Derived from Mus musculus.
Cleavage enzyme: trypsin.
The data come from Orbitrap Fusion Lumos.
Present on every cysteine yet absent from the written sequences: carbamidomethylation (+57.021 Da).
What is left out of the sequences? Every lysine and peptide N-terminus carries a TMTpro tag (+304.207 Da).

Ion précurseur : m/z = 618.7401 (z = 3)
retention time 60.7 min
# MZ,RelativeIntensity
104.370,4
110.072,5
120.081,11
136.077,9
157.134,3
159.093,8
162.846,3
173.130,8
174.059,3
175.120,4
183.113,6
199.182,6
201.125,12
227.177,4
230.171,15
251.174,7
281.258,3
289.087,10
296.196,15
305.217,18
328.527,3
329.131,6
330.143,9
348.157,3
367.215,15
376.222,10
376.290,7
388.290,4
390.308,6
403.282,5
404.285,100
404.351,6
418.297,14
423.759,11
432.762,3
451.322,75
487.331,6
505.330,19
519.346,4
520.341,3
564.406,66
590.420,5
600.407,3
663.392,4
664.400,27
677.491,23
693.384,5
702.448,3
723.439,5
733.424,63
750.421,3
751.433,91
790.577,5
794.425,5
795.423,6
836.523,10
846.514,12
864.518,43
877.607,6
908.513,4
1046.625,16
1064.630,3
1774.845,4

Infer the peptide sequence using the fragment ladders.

Precursor m/z = 618.7401, charge = 3+, neutral mass = 1853.198 Da.

y ions in order from the C-terminus, measured from water plus a proton (19.018):
y1 451.322: +432.304 = K(+304.21)
y2 564.406: +113.084 = L/I
y3 677.491: +113.085 = L/I
y4 790.577: +113.086 = L/I
y5 877.607: +87.030 = S
The last y ion falls 976.60 short of MH+, which corresponds to unidentified residues

b series, reading in from the N-terminus, initial value a proton (1.007):
b1 404.285: +403.278 = V with the terminal +304.21
b3 664.400: +260.115 = perhaps L/I + M(+15.99), or P + Y (order unknown)
b4 751.433: +87.033 = S
b5 864.518: +113.085 = L/I
b7 1064.630: +200.112 = perhaps L/I + S, or T + V (order unknown)

Between the cleavages of b 864.518 and y 877.607, by the precursor mass: 113.09 = L/I

So far the sequence reads V<gap 260.115>SLLSLLLK, with masses in place of the unread parts. Read L as L or I.

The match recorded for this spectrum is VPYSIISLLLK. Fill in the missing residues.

260.115 Da is PY, whose residues add up to 260.116.
Total: 1853.189 Da calculated, 1853.198 Da from the precursor.

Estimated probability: 99%
Peaks accounted for: 136.077 -> imm(Y) | 173.130 -> SI-CO internal | 183.113 -> SI-H2O internal | 199.182 -> II-CO internal | 201.125 -> SI internal | 227.177 -> II internal | 305.217 -> intact tag | 330.143 -> PYS-H2O internal | 348.157 -> PYS internal | 376.290 -> a1 | 404.285 -> b1 | 451.322 -> y1 | 564.406 -> y2 | 664.400 -> b3 | 677.491 -> y3 | 723.439 -> a4 | 733.424 -> b4-H2O | 751.433 -> b4 | 790.577 -> y4 | 836.523 -> a5 | 846.514 -> b5-H2O | 864.518 -> b5 | 877.607 -> y5 | 1046.625 -> b7-H2O | 1064.630 -> b7